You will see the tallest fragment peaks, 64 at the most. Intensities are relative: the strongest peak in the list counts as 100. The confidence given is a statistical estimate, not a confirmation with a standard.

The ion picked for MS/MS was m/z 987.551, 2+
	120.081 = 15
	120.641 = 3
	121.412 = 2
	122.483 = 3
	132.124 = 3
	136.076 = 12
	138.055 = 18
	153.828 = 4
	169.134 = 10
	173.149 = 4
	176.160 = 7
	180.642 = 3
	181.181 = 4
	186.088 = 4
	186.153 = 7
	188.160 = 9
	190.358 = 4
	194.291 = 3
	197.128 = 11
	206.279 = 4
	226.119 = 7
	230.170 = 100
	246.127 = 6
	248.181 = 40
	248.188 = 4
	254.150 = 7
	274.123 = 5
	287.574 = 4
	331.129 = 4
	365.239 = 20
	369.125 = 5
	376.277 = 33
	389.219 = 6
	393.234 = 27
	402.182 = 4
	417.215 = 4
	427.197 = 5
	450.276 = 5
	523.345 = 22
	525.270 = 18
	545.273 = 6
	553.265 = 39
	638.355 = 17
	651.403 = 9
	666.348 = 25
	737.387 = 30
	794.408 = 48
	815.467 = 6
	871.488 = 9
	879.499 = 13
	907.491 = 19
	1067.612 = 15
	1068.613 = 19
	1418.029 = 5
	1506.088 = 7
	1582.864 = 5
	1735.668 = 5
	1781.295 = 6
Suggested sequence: [TMT6plex]-YC[Carbamidomethyl]LAGLPVGYQFK[TMT6plex]
P(correct): 0.99
Molecular formula: C88[13C]8H146N18[15N]2O22S | Calculated mass: 1973.0850 Da | Intensity explained: 73% | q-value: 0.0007 | Protein match: Sidekick cell adhesion molecule 2 (Sdk2, A0A0G2K999) | Protein positions: 733-745 | Order not fixed by the main ion series: P7-V8, G9-Y10
Ion assignments: 120.081: imm. F | 136.076: imm. Y | 169.134: internal-PV-CO | 197.128: internal-PV | 230.170: whole tag | 246.127: internal-C[Carbamidomethyl]L-CO | 254.150: internal-PVG | 274.123: internal-C[Carbamidomethyl]L | 365.239: a1+ | 376.277: y1+ | 393.234: b1+ | 402.182: internal-C[Carbamidomethyl]LAG | 417.215: internal-PVGY | 523.345: y2+ | 525.270: a2+ | 545.273: internal-PVGYQ | 553.265: b2+ | 638.355: a3+ | 651.403: y3+ | 666.348: b3+ | 737.387: b4+ | 794.408: b5+ | 871.488: y5+ | 879.499: a6+ | 907.491: b6+ | 1067.612: y7+ | 1068.613: y7+ iso1

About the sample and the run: The sample originates from Rattus norvegicus. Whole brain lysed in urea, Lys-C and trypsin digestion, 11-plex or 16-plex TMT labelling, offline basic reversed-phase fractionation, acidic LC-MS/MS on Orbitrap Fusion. Conditions of this sample: material: whole brain. The peptides result from digestion with trypsin. Spectra were acquired by HCD fragmentation; the instrument was Orbitrap Fusion.